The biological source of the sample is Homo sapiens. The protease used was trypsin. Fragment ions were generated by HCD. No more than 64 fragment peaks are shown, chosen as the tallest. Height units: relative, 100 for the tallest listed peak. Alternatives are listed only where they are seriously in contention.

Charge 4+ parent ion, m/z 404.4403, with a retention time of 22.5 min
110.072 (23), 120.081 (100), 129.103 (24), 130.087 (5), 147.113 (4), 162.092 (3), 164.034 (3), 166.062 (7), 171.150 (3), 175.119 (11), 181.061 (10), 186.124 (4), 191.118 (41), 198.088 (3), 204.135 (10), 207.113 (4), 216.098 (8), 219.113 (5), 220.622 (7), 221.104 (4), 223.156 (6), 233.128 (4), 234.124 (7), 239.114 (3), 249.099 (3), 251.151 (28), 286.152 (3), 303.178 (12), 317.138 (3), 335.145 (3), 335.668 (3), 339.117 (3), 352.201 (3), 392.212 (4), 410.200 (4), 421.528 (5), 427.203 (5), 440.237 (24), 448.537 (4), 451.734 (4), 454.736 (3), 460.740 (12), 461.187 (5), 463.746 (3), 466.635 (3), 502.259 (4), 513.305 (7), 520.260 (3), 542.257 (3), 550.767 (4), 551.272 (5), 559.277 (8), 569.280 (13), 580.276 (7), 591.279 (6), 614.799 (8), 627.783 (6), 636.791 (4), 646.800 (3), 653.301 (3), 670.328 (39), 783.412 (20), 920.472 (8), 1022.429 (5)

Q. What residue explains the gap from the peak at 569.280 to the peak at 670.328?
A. Taking the difference yields 101.048, in agreement with threonine (T), residue mass 101.048.

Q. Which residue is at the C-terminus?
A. The residue is arginine (R).

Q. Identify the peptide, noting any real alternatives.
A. AFSQNM[Oxidation]HLTEHQR
Assignment confidence: 0.99

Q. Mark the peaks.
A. 110.072 imm(H), 120.081 imm(F), 175.119 y1, 191.118 a2, 198.088 int SQ-H2O, 216.098 int SQ, 219.113 b2, 220.622 y3²⁺, 223.156 int HL-CO, 251.151 int HL, 286.152 y2-NH3, 303.178 y2, 335.668 y5²⁺, 352.201 int HLT, 392.212 y6²⁺, 440.237 y3, 451.734 y7-H2O²⁺, 460.740 y7²⁺, 551.272 y4-H2O, 559.277 y9-CH4SO²⁺, 569.280 y4, 591.279 y9²⁺, 646.800 y10-NH3²⁺, 653.301 y5-NH3, 670.328 y5, 783.412 y6, 920.472 y7

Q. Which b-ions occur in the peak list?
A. b2.

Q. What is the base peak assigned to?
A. m/z 120.081 = imm(F); the immonium ion of phenylalanine.